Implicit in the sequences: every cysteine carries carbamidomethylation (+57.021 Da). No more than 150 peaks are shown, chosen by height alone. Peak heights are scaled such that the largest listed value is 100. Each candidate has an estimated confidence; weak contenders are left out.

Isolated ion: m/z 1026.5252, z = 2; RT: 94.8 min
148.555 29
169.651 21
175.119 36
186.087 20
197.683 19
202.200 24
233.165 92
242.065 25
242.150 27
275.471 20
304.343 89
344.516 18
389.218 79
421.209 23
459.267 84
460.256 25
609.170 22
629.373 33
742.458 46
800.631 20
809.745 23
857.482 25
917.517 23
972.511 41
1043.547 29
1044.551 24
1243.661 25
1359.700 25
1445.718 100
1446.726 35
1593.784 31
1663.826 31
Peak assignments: 175.12 -> y1 +R | 459.27 -> y4 +ANV | 629.37 -> y6 +AV | 742.46 -> y7 +I | 857.48 -> y8 +D | 972.51 -> y9 +D | 1043.55 -> y10 +A | 1243.66 -> y12 +SL | 1445.72 -> y14 +SD | 1663.83 -> y16 +AF | 389.22 -> b3 +FLQ | 460.26 -> b4 +A | 1593.78 -> b15 | 233.17 -> a2 | 186.09 -> AN internal | 242.15 -> LQ internal | 1044.55 -> y10+i | 1446.73 -> y14+i
Peptide call: FLQAFSDSLADDIAVANVR
Assignment confidence: 99%
Runners-up: none close
PTMs: none | Intensity explained: 67% | Bond coverage: 11 of 18 | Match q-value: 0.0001 | Precursor neutral mass: 2051.036 Da | Order not fixed by the main ion series: F1-Q3, S6-D7, S8-L9, A14-V15, A16-V18

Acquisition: Enzyme used for proteolysis: trypsin. The peptides were measured on Q Exactive.